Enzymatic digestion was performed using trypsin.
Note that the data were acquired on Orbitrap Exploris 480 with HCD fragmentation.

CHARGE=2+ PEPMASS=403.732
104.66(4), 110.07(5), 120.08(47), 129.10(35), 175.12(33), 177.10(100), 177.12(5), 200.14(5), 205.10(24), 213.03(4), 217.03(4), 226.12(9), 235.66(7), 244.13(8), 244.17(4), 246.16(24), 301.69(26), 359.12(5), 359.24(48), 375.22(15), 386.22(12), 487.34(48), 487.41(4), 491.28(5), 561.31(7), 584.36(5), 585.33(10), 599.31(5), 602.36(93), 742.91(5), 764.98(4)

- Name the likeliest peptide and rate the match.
  GFDKIAR - 99%

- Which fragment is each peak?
  177.10	a2
602.36	y5
487.34	y4
359.24	y3
120.08	imm(F)
175.12	y1
301.69	y5^2+
205.10	b2
246.16	y2
375.22	y6^2+
585.33	y5-NH3
244.13	int. DK
235.66	y4-NH3^2+
561.31	b5
584.36	y5-H2O
244.17	y4^2+

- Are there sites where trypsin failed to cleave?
  Missed cleavage count: 1; located after K4.

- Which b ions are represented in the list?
  b2 and b5.

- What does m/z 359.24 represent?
  The peak at m/z 359.24 is the ion y3, which here means the last 3 residues (IAR), charge 1+.